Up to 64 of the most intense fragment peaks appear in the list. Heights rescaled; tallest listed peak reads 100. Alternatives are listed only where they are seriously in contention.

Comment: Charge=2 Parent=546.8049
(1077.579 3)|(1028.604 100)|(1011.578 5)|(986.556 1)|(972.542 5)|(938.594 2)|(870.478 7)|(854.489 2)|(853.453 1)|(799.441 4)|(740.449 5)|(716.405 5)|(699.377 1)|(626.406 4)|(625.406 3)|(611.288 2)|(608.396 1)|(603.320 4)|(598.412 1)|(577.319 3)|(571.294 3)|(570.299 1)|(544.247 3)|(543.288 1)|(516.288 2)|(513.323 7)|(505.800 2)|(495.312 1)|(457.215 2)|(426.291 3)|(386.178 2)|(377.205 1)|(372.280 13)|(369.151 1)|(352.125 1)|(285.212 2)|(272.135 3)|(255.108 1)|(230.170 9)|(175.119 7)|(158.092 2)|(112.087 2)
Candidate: [+229.1629]-M[+15.9949]ISLNNR
Chance of being right: 90%
Mods: a TMT 6/10/11-plex tag on the N-terminus and oxidation on M1
Monoisotopic mass: 1091.5960 Da
Mass error: -0.7 ppm
Bond coverage: 4 of 6
Precursor neutral mass: 1091.595 Da
Ion assignments:
112.087: Imm-R-NH3
158.092: y1-NH3
175.119: y1
230.170: whole tag
272.135: y2-NH3
377.205: b1
386.178: y3-NH3
426.291: b2-CH4SO
513.323: b3-CH4SO
516.288: y4
577.319: b3
603.320: y5
626.406: b4-CH4SO
699.377: y6-NH3
716.405: y6
740.449: b5-CH4SO
854.489: b6-CH4SO

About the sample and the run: The sample material stems from Staphylococcus aureus. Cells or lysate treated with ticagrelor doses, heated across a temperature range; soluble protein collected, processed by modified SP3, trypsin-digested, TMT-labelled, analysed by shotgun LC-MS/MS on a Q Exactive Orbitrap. Recorded for this sample: tmt mix: ticagrelor doses and temperatures (2D thermal proteome profiling). Enzymatic digestion was performed using trypsin. The instrument was Q Exactive.